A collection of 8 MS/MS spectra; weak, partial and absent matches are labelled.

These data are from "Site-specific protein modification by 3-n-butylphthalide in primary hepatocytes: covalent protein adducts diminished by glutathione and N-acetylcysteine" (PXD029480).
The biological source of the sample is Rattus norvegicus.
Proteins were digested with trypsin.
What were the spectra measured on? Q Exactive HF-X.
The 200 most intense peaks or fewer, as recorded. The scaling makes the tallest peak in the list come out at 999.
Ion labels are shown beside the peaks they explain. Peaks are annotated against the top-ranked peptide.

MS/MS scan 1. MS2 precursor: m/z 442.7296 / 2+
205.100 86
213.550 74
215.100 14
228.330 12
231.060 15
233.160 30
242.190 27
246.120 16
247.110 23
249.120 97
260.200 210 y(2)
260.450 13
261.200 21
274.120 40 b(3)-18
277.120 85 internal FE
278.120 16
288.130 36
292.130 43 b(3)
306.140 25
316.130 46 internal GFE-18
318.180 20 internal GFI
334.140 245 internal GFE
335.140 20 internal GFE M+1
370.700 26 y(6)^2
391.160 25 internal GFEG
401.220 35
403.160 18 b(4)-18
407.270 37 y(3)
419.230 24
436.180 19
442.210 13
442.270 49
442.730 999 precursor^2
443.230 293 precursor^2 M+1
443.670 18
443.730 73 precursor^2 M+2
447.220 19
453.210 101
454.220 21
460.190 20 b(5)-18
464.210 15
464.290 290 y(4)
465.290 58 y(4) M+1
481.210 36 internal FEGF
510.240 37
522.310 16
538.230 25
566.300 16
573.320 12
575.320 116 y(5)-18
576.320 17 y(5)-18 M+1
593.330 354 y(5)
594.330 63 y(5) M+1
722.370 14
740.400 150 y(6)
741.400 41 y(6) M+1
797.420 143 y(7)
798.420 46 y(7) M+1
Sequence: SGFEGFIK
Assignment confidence: 99%

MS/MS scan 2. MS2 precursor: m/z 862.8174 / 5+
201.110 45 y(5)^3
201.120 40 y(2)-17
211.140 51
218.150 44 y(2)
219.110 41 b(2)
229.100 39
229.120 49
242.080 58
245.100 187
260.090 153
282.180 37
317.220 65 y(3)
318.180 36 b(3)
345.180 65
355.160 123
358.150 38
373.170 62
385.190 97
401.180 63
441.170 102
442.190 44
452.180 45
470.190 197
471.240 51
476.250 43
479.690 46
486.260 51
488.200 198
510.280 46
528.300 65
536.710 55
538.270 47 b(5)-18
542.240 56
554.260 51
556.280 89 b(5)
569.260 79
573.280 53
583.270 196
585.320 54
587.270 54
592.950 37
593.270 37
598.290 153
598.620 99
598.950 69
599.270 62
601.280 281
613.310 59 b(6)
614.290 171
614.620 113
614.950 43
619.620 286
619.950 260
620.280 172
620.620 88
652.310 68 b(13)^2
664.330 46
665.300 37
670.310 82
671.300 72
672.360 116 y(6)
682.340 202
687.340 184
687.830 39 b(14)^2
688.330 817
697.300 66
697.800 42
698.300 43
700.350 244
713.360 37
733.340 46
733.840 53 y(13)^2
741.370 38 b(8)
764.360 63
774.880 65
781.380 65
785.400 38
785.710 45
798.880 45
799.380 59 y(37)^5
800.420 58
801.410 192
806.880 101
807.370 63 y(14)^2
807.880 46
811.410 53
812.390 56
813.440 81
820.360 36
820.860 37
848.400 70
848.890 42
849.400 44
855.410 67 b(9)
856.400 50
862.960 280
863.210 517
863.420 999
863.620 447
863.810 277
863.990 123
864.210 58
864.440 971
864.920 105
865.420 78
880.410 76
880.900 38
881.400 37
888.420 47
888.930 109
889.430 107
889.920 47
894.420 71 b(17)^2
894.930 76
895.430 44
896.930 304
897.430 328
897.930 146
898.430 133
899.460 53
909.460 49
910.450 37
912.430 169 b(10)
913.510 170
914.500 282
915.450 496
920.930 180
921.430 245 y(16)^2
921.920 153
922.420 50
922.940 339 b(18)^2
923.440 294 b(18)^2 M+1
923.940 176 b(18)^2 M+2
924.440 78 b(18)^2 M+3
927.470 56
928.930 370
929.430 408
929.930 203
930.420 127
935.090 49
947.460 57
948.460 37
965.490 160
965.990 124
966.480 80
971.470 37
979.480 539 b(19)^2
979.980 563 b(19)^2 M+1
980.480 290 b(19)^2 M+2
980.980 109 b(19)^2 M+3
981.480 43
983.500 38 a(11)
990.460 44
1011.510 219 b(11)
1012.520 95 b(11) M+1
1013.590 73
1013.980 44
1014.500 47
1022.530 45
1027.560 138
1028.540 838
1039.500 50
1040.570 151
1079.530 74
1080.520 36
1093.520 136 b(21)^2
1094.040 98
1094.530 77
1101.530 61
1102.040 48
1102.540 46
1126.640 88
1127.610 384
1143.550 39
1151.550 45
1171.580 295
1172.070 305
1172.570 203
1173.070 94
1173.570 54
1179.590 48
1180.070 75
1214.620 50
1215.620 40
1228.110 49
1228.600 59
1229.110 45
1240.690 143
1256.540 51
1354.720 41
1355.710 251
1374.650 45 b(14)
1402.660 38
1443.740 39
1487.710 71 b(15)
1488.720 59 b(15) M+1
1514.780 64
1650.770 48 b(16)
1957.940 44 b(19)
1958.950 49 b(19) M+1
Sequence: AFVTHGGANGVYEAIYHGIPMIGIPMFGEQHDN[Deamidated]IAHM[Oxidation]VAK
Assignment confidence: 65%
Other possibilities: AFVTHGGANGVYEAIYHGIPMIGIPMFGEQ[Deamidated]HDNIAHM[Oxidation]VAK (prob. 20%)

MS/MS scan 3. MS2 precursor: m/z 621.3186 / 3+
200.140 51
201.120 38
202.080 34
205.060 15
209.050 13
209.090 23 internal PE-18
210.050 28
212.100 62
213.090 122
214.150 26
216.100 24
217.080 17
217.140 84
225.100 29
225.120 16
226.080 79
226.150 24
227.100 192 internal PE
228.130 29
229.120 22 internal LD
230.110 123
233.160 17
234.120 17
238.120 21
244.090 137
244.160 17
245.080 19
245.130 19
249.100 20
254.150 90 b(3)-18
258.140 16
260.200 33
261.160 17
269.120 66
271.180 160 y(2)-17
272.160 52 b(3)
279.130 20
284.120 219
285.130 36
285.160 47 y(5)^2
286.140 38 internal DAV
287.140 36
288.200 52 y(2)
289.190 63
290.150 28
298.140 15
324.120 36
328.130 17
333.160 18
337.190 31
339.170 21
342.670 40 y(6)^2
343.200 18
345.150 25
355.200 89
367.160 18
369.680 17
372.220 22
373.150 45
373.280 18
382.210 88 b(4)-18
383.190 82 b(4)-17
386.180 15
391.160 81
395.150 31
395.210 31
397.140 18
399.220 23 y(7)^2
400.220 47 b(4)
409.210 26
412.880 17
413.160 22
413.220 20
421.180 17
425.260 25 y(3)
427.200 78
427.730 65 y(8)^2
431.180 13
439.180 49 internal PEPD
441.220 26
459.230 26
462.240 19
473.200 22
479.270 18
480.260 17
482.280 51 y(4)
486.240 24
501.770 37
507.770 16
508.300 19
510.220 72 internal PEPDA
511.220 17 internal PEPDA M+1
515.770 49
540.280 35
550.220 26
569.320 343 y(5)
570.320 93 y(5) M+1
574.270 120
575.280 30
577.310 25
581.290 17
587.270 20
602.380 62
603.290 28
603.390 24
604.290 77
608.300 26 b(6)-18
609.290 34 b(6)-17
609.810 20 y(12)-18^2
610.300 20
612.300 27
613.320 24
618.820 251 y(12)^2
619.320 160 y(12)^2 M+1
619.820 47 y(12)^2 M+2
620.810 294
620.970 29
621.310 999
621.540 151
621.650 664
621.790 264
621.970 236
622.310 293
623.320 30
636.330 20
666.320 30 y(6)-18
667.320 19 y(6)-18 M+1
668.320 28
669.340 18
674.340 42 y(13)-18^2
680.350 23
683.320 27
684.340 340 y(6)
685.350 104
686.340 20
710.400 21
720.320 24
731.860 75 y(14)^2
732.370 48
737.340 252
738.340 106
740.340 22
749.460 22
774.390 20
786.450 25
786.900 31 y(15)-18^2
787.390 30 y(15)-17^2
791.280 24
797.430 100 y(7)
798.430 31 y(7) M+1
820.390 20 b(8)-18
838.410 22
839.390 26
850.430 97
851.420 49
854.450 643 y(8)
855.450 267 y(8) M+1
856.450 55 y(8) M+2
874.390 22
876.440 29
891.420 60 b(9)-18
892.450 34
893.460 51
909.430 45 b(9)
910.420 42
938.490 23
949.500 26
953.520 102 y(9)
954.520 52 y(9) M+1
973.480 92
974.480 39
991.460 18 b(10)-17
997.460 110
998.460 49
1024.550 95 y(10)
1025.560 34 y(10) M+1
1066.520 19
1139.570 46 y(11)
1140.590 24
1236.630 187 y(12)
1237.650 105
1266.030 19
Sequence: LGTQPEPDAVGLDSGHIR
Assignment confidence: 99%

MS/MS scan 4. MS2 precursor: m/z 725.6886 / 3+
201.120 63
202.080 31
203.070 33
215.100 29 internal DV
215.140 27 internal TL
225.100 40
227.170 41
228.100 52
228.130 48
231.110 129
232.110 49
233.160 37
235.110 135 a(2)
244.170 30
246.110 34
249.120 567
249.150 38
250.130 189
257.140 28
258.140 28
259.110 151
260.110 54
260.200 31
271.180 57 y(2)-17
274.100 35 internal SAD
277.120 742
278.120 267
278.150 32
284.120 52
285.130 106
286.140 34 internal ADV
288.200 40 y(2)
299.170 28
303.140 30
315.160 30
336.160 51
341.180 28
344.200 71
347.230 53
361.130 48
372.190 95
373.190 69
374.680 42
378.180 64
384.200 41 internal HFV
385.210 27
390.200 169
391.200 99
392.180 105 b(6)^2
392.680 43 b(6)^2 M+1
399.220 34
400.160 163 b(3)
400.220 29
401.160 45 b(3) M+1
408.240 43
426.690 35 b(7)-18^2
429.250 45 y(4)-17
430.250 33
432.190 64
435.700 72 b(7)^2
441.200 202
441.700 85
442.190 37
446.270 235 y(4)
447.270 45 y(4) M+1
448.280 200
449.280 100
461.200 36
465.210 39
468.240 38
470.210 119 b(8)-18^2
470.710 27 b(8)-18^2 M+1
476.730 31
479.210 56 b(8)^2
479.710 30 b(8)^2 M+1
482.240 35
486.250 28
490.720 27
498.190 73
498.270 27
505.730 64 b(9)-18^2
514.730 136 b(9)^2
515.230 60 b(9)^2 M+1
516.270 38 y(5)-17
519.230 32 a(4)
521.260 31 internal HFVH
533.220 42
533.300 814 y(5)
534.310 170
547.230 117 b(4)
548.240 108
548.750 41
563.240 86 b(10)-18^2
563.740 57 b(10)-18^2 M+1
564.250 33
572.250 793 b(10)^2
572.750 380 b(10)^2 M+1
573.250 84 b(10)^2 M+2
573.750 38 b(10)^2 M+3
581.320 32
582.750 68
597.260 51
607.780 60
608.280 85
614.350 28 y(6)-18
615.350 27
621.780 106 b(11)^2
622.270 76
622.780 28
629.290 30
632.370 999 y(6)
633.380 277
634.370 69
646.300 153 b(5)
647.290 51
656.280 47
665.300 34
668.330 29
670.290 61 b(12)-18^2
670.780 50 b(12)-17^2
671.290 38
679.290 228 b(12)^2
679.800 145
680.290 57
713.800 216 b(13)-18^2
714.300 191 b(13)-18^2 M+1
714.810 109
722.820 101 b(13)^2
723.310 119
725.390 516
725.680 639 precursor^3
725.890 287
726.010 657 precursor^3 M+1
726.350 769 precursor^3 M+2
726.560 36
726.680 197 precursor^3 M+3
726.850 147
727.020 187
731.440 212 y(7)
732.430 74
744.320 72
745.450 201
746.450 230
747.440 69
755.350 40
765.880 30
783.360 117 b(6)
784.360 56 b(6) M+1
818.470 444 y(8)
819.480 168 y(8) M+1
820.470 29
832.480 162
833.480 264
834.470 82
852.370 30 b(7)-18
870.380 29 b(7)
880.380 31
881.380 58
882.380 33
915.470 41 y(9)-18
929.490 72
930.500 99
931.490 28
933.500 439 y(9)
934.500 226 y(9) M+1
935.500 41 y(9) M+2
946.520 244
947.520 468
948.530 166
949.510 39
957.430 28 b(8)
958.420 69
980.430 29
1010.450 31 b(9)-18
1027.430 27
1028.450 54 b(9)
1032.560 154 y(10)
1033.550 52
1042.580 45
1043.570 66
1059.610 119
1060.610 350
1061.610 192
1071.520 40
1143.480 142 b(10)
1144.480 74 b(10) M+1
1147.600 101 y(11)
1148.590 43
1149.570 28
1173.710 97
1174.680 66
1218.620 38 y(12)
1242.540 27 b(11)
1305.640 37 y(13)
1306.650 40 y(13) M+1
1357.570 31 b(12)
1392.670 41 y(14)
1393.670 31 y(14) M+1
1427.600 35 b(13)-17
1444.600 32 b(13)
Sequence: N[Deamidated]FHFVHSSADVDSVVSGTLR
Assignment confidence: 95%

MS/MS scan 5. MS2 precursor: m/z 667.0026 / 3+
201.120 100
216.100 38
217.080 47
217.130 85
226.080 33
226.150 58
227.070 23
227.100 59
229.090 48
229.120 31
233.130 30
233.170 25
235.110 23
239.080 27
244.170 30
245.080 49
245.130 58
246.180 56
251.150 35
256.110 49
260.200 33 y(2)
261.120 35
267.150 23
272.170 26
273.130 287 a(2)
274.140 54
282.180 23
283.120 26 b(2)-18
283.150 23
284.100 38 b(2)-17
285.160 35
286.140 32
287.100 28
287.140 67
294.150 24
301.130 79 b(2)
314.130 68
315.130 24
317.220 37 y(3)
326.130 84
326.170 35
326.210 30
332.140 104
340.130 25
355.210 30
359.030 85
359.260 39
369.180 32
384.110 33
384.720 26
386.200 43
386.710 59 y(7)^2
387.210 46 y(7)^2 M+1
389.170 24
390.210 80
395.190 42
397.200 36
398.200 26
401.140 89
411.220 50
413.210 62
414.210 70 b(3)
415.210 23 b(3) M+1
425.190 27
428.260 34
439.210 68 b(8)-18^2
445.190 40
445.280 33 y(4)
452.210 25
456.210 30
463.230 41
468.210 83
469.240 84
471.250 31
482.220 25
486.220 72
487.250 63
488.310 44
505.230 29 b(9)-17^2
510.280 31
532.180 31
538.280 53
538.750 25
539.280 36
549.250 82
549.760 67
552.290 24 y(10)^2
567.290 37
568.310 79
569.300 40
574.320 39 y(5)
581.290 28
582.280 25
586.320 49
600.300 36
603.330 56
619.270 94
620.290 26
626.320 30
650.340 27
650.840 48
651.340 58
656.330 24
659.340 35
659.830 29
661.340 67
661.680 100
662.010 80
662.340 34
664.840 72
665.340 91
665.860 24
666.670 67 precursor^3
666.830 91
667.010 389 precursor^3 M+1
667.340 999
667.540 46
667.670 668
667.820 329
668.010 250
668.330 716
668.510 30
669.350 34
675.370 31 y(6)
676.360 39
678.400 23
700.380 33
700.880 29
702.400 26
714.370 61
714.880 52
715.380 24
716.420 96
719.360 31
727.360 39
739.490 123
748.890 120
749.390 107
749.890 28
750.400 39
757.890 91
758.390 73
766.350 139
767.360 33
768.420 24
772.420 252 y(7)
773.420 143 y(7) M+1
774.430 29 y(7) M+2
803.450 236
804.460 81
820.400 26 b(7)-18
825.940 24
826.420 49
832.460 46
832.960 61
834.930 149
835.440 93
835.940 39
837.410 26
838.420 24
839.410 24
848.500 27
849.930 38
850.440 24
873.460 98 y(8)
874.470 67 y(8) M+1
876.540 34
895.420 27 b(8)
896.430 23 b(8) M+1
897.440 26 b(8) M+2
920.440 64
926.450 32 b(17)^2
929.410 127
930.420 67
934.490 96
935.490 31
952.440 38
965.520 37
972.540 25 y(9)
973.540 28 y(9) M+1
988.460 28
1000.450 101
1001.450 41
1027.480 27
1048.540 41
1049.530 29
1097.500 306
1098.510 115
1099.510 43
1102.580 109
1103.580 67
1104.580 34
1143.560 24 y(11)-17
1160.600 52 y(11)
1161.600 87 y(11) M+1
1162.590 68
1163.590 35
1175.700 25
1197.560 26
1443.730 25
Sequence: NWLMGHVGMVTPTEQGLK as its M+1 isotope
Assignment confidence: 99%

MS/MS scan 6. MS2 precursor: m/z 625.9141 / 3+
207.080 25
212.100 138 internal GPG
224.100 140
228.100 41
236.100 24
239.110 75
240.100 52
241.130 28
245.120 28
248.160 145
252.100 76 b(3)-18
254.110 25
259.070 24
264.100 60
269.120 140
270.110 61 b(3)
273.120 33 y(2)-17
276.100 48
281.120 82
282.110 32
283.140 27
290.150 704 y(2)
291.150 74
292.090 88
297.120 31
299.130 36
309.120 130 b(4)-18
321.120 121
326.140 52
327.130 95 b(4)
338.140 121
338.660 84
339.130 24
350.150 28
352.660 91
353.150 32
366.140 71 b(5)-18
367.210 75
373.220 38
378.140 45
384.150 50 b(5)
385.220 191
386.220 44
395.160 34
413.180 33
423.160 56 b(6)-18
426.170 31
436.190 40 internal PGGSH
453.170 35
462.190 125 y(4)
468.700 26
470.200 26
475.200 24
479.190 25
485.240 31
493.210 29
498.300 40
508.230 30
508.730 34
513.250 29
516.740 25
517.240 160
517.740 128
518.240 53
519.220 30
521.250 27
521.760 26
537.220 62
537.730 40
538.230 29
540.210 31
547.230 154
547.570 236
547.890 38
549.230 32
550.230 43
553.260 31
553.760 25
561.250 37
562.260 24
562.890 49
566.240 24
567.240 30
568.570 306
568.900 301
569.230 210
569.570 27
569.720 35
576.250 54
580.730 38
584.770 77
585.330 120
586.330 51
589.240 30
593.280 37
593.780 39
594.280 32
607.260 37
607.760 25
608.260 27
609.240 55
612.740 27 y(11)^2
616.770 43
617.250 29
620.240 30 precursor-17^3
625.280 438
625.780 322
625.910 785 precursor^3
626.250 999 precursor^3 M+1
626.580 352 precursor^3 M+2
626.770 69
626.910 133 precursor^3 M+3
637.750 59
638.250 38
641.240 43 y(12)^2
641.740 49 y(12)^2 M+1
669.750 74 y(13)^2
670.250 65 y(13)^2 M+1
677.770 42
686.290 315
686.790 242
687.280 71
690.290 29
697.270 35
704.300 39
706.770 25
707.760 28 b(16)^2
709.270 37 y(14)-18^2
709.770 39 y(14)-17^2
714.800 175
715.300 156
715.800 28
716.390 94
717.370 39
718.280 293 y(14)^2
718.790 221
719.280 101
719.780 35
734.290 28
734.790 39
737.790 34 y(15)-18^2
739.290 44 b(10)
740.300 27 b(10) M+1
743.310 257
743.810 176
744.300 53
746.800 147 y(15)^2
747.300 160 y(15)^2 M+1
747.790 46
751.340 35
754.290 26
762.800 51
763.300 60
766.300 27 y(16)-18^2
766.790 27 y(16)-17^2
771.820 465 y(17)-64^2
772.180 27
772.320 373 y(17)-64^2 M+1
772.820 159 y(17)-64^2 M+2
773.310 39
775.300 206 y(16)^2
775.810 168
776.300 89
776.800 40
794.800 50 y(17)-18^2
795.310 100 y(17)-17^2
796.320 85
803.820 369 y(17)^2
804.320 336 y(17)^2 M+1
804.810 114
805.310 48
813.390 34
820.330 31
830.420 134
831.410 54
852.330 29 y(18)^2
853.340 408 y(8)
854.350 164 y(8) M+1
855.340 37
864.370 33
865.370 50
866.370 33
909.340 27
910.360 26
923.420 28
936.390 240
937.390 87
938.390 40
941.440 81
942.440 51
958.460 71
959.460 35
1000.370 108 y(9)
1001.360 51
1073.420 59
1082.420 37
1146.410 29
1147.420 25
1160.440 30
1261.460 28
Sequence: DGPGGGPGGSHM[Oxidation]GGNYGDDR
Assignment confidence: 99%

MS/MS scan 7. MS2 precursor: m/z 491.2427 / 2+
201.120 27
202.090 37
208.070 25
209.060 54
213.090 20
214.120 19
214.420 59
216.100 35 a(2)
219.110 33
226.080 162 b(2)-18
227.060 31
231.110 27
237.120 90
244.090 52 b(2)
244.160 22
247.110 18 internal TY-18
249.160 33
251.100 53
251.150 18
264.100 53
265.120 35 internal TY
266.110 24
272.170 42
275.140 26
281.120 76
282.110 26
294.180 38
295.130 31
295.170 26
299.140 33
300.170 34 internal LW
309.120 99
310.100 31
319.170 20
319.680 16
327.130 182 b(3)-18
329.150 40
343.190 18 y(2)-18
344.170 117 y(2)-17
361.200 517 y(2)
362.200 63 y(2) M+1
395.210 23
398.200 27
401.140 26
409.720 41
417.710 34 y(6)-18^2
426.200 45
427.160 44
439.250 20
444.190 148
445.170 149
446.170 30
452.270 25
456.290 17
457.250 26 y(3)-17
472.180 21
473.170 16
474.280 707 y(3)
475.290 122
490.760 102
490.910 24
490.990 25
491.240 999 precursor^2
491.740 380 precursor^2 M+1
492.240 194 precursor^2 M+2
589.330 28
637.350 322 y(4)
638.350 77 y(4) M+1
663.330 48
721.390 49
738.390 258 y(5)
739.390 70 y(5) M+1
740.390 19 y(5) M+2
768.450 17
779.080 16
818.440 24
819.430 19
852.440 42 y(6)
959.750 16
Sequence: ENTYLWR
Assignment confidence: 99%

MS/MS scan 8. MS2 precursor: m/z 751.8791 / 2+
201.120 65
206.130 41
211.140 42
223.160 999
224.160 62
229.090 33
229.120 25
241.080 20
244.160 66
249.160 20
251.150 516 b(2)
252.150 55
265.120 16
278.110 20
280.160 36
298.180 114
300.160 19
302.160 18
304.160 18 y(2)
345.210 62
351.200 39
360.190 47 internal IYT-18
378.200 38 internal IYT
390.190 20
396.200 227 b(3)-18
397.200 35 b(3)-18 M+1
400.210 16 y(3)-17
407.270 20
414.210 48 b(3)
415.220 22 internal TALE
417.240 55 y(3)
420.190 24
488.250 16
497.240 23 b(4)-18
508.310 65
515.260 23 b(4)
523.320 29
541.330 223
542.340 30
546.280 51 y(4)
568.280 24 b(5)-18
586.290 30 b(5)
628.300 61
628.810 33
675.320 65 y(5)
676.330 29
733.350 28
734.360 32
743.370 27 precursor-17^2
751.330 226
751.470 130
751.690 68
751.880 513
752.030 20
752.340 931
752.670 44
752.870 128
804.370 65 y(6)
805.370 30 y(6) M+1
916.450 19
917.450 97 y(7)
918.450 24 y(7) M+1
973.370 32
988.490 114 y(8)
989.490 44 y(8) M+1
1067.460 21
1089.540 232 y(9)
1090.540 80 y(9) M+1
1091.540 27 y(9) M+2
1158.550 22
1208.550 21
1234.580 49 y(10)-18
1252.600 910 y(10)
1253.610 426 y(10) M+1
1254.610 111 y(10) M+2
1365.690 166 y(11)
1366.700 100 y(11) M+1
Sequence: HIYTALEEEIER
Assignment confidence: 99%